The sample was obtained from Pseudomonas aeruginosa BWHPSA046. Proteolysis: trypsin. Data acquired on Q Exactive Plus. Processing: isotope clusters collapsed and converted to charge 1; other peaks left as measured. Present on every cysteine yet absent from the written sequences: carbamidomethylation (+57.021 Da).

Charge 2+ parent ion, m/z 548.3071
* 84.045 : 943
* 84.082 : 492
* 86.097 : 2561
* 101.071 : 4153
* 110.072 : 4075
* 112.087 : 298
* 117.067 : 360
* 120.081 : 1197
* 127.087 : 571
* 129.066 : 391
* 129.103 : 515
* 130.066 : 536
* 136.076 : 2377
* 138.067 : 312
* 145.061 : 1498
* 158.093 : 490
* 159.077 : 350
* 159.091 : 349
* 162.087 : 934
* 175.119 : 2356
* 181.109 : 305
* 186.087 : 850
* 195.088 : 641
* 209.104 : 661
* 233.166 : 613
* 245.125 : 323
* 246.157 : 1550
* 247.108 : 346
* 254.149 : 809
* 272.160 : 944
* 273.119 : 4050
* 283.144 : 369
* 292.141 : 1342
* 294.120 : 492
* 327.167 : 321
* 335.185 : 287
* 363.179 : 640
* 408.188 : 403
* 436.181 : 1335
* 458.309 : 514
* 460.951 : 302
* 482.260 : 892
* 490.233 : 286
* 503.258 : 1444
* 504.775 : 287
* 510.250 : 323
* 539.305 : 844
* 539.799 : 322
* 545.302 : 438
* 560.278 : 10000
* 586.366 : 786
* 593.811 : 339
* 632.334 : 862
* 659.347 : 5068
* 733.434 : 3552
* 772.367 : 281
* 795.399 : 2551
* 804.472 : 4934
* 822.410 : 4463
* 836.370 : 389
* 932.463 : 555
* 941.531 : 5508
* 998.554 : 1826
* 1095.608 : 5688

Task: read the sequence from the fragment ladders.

From precursor m/z 548.3071 and charge 2+, the neutral mass comes to 1094.600 Da.

y ladder, read from the C-terminal end, beginning with water plus a proton (19.018):
y1 175.119: +156.101 = R
y? 458.309: +283.190 = an unresolved gap
y? 586.366: +128.057 = Q
y? 733.434: +147.068 = F
y? 804.472: +71.038 = A
y? 941.531: +137.059 = H
y? 998.554: +57.023 = G
End of the y ladder to MH+: 97.05 = P

Stepping through the b ions from the N-terminus, beginning from a proton (1.007):
b? 292.141: +291.134 = perhaps Q + Y (order unknown)
b? 363.179: +71.038 = A
b? 510.250: +147.071 = F

The steps fix PGHAFQ<283.190>R, where a mass stands for residues that they leave open.

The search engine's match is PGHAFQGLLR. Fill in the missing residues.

283.190: GLL, 283.190 by calculation
Total: 1094.599 Da calculated, 1094.600 Da from the precursor.

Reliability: confident, 99%
Peak labels:
Q-NH3 immonium: 84.05
L/I immonium: 86.10
Q immonium: 101.07
H immonium: 110.07
R-NH3 immonium: 112.09
F immonium: 120.08
a2: 127.09
y1-NH3: 158.09
y1: 175.12
b3: 292.14
a4: 335.19
b4: 363.18
y4: 458.31
b5: 510.25
precursor-H2O++: 539.31
precursor-NH3++: 539.80
y5: 586.37
y6: 733.43
y7: 804.47
y8: 941.53
y9: 998.55
precursor: 1095.61